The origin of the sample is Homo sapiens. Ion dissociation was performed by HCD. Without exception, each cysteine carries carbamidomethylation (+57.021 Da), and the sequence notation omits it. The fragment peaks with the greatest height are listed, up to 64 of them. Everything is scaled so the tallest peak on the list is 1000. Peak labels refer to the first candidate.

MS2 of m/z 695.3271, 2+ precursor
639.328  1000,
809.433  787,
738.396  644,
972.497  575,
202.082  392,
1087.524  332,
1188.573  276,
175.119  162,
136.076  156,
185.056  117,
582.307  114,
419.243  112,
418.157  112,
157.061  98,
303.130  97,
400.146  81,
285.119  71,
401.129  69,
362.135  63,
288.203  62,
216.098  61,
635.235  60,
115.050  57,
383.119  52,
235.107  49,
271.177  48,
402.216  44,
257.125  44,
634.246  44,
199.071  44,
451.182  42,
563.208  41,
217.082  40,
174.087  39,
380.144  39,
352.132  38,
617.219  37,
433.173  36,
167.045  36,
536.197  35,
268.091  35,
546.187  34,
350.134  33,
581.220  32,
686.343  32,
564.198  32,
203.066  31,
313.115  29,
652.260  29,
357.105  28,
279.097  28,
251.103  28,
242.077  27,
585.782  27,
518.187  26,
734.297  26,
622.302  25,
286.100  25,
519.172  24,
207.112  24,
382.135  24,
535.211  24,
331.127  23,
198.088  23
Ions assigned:
y5+	639.33
y7+	809.43
y6+	738.40
y8+	972.50
b2+	202.08
y9+	1087.52
y10+	1188.57
y1+	175.12
imm(Y)	136.08
b2-NH3+	185.06
y4+	582.31
y3+	419.24
b4+	418.16
b3+	303.13
b4-H2O+	400.15
b3-H2O+	285.12
b4-NH3+	401.13
internal TDY-H2O	362.14
y2+	288.20
internal NT	216.10
b6-NH3+	635.24
internal YA	235.11
y2-NH3+	271.18
y3-NH3+	402.22
b6-H2O+	634.25
internal TD-H2O	199.07
internal TDYA	451.18
b5-H2O+	563.21
internal TD	217.08
a2+	174.09
internal TDY	380.14
internal GYM	352.13
internal DYA	350.13
b5+	581.22
b5-NH3+	564.20
internal NTD-H2O	313.12
b6+	652.26
internal DY	279.10
internal DY-CO	251.10
y10-H2O++	585.78
b7-NH3+	734.30
y5-NH3+	622.30
b3-NH3+	286.10
internal YA-CO	207.11
internal NTD	331.13
internal NT-H2O	198.09
Best candidate: SNTDYAVGYMLR (confident, 99%)
Mods: none | Formula: C60H92N16O20S | Precursor mass error: +0.1 ppm | Source protein: Chitinase-3-like protein 1 (CHI3L1, P36222) | Order taken from the database: S1-N2